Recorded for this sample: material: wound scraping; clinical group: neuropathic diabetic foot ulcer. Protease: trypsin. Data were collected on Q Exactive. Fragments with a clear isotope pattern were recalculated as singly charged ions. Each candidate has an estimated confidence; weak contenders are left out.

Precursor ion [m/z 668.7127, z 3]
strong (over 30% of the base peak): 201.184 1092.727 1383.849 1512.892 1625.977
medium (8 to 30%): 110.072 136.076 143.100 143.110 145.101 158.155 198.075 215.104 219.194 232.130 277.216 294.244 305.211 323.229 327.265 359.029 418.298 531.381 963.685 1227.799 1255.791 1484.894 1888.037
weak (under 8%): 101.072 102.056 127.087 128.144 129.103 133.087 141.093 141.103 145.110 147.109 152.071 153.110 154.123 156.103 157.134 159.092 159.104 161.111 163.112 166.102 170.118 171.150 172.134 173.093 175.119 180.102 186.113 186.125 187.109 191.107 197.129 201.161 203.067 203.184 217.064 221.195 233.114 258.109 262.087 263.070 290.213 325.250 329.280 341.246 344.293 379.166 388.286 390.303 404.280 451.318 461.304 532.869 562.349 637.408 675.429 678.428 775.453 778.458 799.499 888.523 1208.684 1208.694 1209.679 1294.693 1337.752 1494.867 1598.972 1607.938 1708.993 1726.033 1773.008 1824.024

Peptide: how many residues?
Peptide length = 11 residues.

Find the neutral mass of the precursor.
Multiplying (m/z − 1.00728) by 3 gives a neutral mass of 2003.116 Da.

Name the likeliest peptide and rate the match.
(+304.21)-LLK(+304.21)EYQELM(+15.99)NV
Confidence: confident

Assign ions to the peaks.
1512.89,b7+
1092.73,b4+
1383.85,b6+
1625.98,b8+
418.30,b1+
963.69,b3+
1255.79,b5+
136.08,immonium Y
1484.89,a7+
531.38,b2+
232.13,y2+
215.10,y2-NH3+
1227.80,a5+
1773.01,b9+
262.09,M(+15.99)N internal
379.17,y3+
258.11,QE internal
102.06,immonium E
101.07,immonium Q
390.30,a1+
562.35,K(+304.21)E internal

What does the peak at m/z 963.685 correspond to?
The signal at m/z 963.685 is annotated b3+: the first 3 residues (LLK), charge 1+.